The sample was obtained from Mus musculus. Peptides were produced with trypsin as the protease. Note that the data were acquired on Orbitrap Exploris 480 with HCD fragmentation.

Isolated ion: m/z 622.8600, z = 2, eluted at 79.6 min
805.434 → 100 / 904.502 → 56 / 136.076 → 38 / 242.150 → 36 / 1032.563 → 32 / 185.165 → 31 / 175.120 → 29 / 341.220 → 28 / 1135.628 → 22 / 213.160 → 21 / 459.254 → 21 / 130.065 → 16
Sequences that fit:
  VLQVGAQFQVR (90%)
Modifications: none
Mass error: +1.4 ppm
Explained intensity: 77%
Cleavages seen: 4 of 10
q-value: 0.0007
Organism: Mus musculus
Neutral mass: 1243.705 Da
Residues the ladder does not order: V1-L2, G5-V10
Identified fragments:
- 175.120: y1
- 805.434: y7
- 904.502: y8
- 1032.563: y9
- 213.160: b2
- 341.220: b3
- 185.165: a2
- 242.150: LQ internal